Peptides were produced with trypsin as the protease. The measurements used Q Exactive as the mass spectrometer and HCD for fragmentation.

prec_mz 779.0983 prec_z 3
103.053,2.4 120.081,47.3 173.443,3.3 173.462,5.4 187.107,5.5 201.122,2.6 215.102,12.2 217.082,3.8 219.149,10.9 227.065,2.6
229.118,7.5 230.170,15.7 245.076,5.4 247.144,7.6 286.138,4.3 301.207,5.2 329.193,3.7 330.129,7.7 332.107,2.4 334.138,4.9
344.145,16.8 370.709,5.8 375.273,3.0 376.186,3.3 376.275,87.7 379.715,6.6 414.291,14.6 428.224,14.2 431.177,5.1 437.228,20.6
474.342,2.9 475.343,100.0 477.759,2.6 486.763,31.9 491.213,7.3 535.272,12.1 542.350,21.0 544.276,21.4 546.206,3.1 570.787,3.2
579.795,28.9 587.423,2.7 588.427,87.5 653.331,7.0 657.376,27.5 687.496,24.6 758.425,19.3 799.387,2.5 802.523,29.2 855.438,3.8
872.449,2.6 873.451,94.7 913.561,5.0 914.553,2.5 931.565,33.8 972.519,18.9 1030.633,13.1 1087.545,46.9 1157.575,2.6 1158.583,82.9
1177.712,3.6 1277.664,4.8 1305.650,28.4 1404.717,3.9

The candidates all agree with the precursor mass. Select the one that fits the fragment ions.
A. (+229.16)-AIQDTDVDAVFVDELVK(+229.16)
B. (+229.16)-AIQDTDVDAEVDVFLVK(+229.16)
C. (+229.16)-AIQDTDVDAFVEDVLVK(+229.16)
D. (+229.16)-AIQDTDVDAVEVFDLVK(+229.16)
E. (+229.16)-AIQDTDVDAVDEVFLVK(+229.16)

Option C.

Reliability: 0.99
Labelled peaks:
m/z 120.081: F immonium
m/z 187.107: int DV-CO
m/z 201.122: int VE-CO
m/z 215.102: int DV
m/z 217.082: int DT
m/z 219.149: int FV-CO
m/z 227.065: int ED-H2O
m/z 229.118: int VE
m/z 230.170: whole tag
m/z 245.076: int ED
m/z 247.144: int FV
m/z 286.138: int VDA
m/z 301.207: b1
m/z 330.129: int DVD
m/z 332.107: int DTD
m/z 334.138: int DAF
m/z 344.145: int VED
m/z 376.186: int FVE
m/z 376.275: y1
m/z 414.291: b2
m/z 431.177: int DTDV
m/z 475.343: y2
m/z 491.213: int FVED
m/z 542.350: b3
m/z 588.427: y3
m/z 657.376: b4
m/z 687.496: y4
m/z 758.425: b5
m/z 802.523: y5
m/z 855.438: b6-H2O
m/z 873.451: b6
m/z 913.561: y6-H2O
m/z 931.565: y6
m/z 972.519: b7
m/z 1030.633: y7
m/z 1087.545: b8
m/z 1158.583: b9
m/z 1177.712: y8
m/z 1277.664: a10
m/z 1305.650: b10
m/z 1404.717: b11